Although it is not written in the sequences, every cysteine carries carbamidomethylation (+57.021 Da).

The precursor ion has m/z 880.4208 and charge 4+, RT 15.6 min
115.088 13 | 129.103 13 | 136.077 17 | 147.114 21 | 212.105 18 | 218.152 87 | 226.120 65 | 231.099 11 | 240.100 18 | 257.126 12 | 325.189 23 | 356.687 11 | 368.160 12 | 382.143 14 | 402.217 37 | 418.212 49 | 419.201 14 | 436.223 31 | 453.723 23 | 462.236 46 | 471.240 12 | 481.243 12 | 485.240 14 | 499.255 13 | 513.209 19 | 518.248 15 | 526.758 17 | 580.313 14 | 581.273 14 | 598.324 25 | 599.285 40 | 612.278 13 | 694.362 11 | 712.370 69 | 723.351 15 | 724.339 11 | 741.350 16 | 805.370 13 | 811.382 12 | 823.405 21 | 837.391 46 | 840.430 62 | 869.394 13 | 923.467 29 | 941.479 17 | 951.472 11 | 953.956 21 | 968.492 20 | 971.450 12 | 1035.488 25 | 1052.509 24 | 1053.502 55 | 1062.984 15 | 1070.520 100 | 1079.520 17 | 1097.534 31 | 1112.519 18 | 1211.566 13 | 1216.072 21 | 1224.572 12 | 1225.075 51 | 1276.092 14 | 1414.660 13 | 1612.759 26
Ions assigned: 129.103 (y1-H2O), 136.077 (Y immonium), 147.114 (y1), 212.105 (int(PN)), 218.152 (y2), 226.120 (int(PQ)), 231.099 (int(TE)), 257.126 (int(QQ)), 325.189 (int(PQV)), 356.687 (y5++), 382.143 (int(YW[+31.9898])), 418.212 (y3-H2O), 419.201 (y3-NH3), 436.223 (y3), 485.240 (b5), 499.255 (int(EQQL)), 580.313 (b6-H2O), 581.273 (y4-H2O), 598.324 (b6), 599.285 (y4), 694.362 (b7-H2O), 712.370 (b7), 823.405 (b8-NH3), 840.430 (b8), 923.467 (b9-H2O), 941.479 (b9), 951.472 (y7-NH3), 953.956 (b18++), 968.492 (y7), 1052.509 (b10-H2O), 1053.502 (b10-NH3), 1062.984 (y18++), 1070.520 (b10), 1079.520 (y8-H2O), 1097.534 (y8), 1112.519 (y19++), 1211.566 (b23++), 1216.072 (y21-H2O++), 1225.075 (y21++), 1276.092 (b24++), 1414.660 (y11), 1612.759 (y13)
What it could be:
* VPNSSLNQTEPQVSSSHNPTSTEEQQLYW[+31.9898]AK | fairly confident, 90%
PTMs: dioxidation on W29
Chemical formula: C149H228N42O57
Error: +8.7 ppm
Observed mass: 3517.654 Da
Order taken from the database: V1-S5, P11-Q12, S14-N18, P19-T20, S21-E23

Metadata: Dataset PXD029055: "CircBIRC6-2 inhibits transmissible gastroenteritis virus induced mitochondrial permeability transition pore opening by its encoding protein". Source species: Sus scrofa domesticus. Porcine IPEC-J2 cells overexpressing Flag-tagged BIRC6-236aa were infected with the virus. Lysates were immunoprecipitated with anti-Flag or control IgG in two replicates to identify interacting proteins, and one run analysed BIRC6-236aa peptides. The sample: strain: IPEC-J2; material: cells; genotype: overexpression of Flag-BIRC6-236aa; treatment: TGEV infection; dose: 1 MOI; time: 12 h after infection. Enzyme used for proteolysis: trypsin. Recorded with HCD fragmentation (instrument: Orbitrap Fusion Lumos).